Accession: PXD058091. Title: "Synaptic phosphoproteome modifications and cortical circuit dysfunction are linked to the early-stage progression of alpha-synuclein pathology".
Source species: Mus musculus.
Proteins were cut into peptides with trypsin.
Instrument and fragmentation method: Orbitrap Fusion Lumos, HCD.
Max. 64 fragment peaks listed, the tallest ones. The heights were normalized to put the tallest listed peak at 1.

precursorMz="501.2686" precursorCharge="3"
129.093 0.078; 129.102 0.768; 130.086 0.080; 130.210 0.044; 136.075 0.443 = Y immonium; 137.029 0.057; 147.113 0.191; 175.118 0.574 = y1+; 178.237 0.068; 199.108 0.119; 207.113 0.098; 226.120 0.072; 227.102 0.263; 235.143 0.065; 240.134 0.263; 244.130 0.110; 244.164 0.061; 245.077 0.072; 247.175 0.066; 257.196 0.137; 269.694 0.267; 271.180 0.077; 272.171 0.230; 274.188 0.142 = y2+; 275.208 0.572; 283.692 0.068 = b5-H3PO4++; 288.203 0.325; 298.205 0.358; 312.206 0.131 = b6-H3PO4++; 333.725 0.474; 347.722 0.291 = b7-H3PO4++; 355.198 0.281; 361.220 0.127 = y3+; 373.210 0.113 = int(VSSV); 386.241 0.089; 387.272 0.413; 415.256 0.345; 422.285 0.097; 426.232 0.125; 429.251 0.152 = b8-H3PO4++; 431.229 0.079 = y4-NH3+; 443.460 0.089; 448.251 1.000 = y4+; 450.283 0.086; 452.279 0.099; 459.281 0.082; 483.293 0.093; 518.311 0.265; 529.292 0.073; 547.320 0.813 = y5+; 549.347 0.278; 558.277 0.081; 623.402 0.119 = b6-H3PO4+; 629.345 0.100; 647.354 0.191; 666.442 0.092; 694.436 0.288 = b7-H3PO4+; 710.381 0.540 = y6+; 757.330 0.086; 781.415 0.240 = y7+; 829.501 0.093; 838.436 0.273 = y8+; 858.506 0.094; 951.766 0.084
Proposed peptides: {"RKLS[+79.9663]VGAYVSSVR": 0.99}
Modified residues: phosphorylation on S4
Mass error: +1.7 ppm
Bonds covered: 8 of 12
Protein match: SEC23-interacting protein (Sec23ip, Q6NZC7)
Position in protein: 745-757
Protein's organism: Mus musculus
Observed mass: 1500.784 Da
Order taken from the database: R1-V5